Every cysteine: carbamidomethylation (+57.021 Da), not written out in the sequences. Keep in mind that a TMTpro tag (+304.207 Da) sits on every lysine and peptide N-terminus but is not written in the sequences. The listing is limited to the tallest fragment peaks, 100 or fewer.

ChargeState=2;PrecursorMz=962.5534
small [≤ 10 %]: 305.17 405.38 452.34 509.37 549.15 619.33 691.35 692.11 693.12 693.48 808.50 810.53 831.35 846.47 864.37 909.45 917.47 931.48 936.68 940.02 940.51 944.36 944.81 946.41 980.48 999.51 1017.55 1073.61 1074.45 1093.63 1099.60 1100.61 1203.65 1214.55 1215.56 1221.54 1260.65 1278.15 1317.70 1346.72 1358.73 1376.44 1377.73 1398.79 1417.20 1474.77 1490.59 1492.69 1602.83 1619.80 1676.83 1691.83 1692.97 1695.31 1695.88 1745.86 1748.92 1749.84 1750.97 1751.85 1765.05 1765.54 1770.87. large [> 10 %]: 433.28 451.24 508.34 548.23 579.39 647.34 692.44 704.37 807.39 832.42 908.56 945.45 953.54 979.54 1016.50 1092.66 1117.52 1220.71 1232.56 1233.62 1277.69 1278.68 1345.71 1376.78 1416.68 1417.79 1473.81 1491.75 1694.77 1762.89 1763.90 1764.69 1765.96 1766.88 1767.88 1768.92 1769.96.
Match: QDVGQLATDLAGK - 0.99
Chemical formula: C71[13C]14H144N18[15N]4O27
Mass error: +0.0 ppm
Intensity explained: 71%
Backbone bonds with an ion: 12 of 12
Species: Streptomyces formicae
Measured neutral mass: 1923.092 Da
Identified fragments: 451.24 = y1+, 508.34 = y2+, 579.39 = y3+, 692.44 = y4+, 807.39 = y5+, 908.56 = y6+, 979.54 = y7+, 1092.66 = y8+, 1220.71 = y9+, 1277.69 = y10+, 1376.78 = y11+, 1491.75 = y12+, 433.28 = b1+, 548.23 = b2+, 647.34 = b3+, 704.37 = b4+, 832.42 = b5+, 945.45 = b6+, 1016.50 = b7+, 1117.52 = b8+, 1232.56 = b9+, 1345.71 = b10+, 1416.68 = b11+, 1203.65 = y9-NH3+, 1260.65 = y10-NH3+, 1358.73 = y11-H2O+, 999.51 = b7-NH3+, 1099.60 = b8-H2O+, 1214.55 = b9-H2O+, 1215.56 = b9-NH3+, 1398.79 = b11-H2O+, 405.38 = a1+, 619.33 = a3+, 917.47 = a6+, 1317.70 = a10+, 1473.81 = b12+ or y12-H2O+, 953.54 = parent-H2O++, 452.34 = y1+ 13C, 509.37 = y2+ 13C, 549.15 = b2+ 13C, 808.50 = y5+ 13C, 909.45 = y6+ 13C, 946.41 = b6+ 13C, 980.48 = y7+ 13C, 1017.55 = b7+ 13C, 1093.63 = y8+ 13C, 1221.54 = y9+ 13C, 1233.62 = b9+ 13C, 1346.72 = b10+ 13C, 1377.73 = y11+ 13C, 1492.69 = y12+ 13C

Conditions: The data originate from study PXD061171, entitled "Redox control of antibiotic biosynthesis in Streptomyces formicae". Sample from Streptomyces formicae. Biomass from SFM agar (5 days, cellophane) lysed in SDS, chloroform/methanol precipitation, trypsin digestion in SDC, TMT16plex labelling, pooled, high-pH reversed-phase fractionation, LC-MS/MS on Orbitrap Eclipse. Recorded for this sample: material: whole-cell biomass; medium: SFM agar; time: 5 days growth. The peptides come from proteins digested with trypsin. For these measurements the instrument was Orbitrap Eclipse and fragmentation was done by CID. Fragment masses are of low resolution, good to about 0.5 m/z.